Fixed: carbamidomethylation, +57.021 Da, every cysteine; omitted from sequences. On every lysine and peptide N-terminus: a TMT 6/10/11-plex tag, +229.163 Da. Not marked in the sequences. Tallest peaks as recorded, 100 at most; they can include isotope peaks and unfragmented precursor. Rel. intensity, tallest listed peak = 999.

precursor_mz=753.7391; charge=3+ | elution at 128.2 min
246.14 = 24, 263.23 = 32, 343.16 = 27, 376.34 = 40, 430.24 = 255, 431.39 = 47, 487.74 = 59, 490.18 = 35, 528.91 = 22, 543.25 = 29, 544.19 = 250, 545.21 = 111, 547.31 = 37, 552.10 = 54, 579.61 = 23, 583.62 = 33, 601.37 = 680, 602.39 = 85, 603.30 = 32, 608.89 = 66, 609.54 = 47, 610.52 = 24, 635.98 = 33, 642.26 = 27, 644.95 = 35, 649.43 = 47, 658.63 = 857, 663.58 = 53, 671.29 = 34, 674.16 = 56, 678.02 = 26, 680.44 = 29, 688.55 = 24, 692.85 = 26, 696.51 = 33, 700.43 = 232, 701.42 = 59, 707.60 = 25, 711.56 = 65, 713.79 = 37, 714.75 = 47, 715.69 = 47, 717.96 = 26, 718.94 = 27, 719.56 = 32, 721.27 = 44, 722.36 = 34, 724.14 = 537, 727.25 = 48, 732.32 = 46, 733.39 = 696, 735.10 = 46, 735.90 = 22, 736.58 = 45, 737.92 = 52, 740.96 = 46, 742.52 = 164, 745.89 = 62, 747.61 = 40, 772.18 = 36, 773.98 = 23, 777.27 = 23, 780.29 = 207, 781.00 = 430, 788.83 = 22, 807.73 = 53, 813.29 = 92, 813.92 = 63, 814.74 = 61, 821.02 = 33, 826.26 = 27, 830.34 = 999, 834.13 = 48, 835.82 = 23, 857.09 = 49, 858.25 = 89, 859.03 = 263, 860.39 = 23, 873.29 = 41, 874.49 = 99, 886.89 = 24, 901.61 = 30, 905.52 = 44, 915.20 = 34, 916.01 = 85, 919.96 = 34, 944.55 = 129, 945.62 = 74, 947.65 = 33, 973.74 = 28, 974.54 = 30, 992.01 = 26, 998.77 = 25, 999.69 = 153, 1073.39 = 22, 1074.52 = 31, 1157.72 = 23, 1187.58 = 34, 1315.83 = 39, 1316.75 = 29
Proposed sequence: IAEPAYVENVMLVGNPSAR
ID confidence: 99%
Alternative assignments: -
PTMs: only the fixed ones
Theoretical neutral mass: 2258.1932 Da
Intensity explained: 50%
Bonds covered: 10 of 18
From protein: DNA-directed RNA polymerase (PAPYR_10498, A0ABQ8U5V8)
Position in protein: 430-448
Organism: Paratrimastix pyriformis
Matched peaks: 246.14 y2, 430.24 y4, 431.39 y4 M+1, 544.19 y5, 545.21 y5 M+1, 601.37 y6, 602.39 y6 M+1, 658.63 b10++, 700.43 y7, 701.42 y7 M+1, 711.56 b5, 724.14 b11++, 780.29 b12++, 830.34 b13++, 874.49 b6, 944.55 y9, 1157.72 y11, 1315.83 b10, 1316.75 b10 M+1

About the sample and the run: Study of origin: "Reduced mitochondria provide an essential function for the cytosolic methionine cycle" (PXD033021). Sample origin: Paratrimastix pyriformis. Conditions of this sample: material: cells; tmt channels: differential centrifugation subcellular fractions (LOPIT). The digesting enzyme was trypsin. Fragmentation by CID; spectra measured on Orbitrap Fusion. The fragment scans are low resolution (about ±0.5 m/z).